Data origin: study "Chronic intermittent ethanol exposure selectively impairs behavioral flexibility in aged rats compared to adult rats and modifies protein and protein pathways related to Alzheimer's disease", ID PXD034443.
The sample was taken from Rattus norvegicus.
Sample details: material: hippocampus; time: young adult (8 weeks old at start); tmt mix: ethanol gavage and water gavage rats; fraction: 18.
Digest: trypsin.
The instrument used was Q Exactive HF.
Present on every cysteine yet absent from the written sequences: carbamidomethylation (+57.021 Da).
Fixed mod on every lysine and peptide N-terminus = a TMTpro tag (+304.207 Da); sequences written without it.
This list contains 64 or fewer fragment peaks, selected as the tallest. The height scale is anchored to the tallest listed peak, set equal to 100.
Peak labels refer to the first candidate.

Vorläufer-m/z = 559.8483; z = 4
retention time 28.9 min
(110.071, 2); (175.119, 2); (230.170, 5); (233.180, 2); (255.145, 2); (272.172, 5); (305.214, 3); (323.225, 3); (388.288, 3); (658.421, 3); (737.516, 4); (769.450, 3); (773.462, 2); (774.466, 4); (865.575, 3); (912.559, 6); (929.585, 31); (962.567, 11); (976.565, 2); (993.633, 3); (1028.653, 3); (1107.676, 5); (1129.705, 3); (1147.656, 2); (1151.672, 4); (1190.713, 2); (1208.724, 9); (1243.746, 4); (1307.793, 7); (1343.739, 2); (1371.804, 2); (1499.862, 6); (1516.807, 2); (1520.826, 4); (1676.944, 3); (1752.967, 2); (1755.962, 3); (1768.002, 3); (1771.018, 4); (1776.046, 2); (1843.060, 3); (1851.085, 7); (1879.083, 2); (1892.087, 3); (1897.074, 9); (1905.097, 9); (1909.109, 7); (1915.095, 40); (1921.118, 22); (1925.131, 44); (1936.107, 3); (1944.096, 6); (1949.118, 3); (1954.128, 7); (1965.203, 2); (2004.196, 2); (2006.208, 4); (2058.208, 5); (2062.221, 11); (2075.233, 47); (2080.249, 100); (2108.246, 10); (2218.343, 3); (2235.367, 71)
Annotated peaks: 929.59 y5 | 1208.72 b5 | 1307.79 b6 | 1499.86 y10 | 912.56 y5-NH3 | 1107.68 b4 | 272.17 y2 | 1243.75 y8 | 737.52 b1 | 1028.65 y6 | 305.21 intact tag | 865.58 b2 | 1129.71 y7 | 993.63 b3 | 1965.20 b9 | 1190.71 b5-H2O | 175.12 y1 | 1371.80 y9 | 255.15 y2-NH3
Candidate: KQQNTVPQKPR
Confidence: high, 99%
Alternatives: -
Theoretical neutral mass: 2235.3633 Da; Explained intensity: 17%; Source protein: Polymerase delta-interacting protein 3 (Poldip3, A6HT84)